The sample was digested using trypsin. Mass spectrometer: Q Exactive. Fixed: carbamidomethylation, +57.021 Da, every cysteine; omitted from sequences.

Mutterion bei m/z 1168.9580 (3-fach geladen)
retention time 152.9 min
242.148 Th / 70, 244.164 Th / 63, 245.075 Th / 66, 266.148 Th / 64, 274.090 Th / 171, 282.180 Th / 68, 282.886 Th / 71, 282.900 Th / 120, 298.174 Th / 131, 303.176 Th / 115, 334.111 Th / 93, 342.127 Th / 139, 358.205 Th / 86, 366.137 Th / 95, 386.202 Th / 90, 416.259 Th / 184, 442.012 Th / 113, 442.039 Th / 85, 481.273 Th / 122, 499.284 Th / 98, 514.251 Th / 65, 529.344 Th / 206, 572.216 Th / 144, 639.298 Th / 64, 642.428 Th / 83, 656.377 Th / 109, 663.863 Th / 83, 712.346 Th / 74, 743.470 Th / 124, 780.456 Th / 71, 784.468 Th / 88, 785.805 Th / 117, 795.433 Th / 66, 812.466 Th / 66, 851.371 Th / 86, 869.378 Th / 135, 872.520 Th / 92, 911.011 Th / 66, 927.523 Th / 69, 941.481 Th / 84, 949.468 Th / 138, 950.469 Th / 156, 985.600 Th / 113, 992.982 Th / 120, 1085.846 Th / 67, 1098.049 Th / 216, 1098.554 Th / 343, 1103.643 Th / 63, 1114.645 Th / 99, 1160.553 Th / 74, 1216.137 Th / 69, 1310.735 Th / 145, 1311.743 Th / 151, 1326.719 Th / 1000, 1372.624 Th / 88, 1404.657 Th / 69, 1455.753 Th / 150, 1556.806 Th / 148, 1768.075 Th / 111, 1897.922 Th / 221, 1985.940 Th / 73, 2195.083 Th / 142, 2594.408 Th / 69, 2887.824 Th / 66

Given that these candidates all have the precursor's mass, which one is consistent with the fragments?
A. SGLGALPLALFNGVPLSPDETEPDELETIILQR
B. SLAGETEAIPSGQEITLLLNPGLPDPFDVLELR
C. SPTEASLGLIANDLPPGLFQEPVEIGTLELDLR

Option A, SGLGALPLALFNGVPLSPDETEPDELETIILQR. Matched b and y ions stand at 21 for A, 0 for B and 0 for C.

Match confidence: 98%
Ion assignments: y2 = 303.176, y3 = 416.259, y4 = 529.344, y5 = 642.428, y6 = 743.470, y7 = 872.520, y8 = 985.600, y9 = 1114.645, y11 = 1326.719, y11++ = 663.863, y12 = 1455.753, y13 = 1556.806, y16 = 1897.922, y16++ = 949.468, y17++ = 992.982, y19 = 2195.083, y19++ = 1098.049, b5 = 386.202, b6 = 499.284, b9 = 780.456, b14 = 1310.735, b6-H2O = 481.273, a5 = 358.205, int. LQ = 242.148, int. DE = 245.075, int. ALP = 282.180, int. PLS = 298.174, int. PDE = 342.127, int. PDETE = 572.216, int. PLSPDE = 639.298, int. PLALFN = 656.377, y19++ isotope = 1098.554, b14 isotope = 1311.743